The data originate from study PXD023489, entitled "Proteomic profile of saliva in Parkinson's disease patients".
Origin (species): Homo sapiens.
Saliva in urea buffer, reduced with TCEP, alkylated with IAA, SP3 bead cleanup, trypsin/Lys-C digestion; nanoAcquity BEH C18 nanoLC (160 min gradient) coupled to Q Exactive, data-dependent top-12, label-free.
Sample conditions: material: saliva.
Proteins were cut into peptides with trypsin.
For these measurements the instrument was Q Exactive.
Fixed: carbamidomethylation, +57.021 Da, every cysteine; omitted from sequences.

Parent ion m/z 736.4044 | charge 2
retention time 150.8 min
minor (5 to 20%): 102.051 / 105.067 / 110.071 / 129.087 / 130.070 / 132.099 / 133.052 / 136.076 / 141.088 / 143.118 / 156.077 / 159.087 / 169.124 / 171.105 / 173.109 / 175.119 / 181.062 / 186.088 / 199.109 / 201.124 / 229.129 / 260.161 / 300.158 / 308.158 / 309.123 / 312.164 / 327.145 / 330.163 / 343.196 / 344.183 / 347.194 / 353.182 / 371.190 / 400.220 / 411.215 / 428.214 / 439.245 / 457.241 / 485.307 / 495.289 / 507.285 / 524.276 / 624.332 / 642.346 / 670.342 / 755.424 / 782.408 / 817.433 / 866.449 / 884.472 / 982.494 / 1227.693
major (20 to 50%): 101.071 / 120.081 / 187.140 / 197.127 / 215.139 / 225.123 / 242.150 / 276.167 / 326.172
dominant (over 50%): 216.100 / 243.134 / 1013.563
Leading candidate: TLQGLEIELQSQL
Chance of being right: 50%
Other contenders: TIQGLEIELQSQL (50%)
Measured neutral mass: 1470.794 Da
Labelled peaks (first sequence): Q immonium = 101.071, b2-H2O = 197.127, b2 = 215.139, y2-H2O = 242.150, y2-NH3 = 243.134, y2 = 260.161, int. GLE = 300.158, b3-NH3 = 326.172, y3-NH3 = 330.163, b3 = 343.196, y3 = 347.194, int. ELQ-H2O = 353.182, int. ELQ = 371.190, b4 = 400.220, int. QGLE = 428.214, y4-H2O = 457.241, b5-H2O = 495.289, b6-H2O = 624.332, b6 = 642.346, b7 = 755.424, b8 = 884.472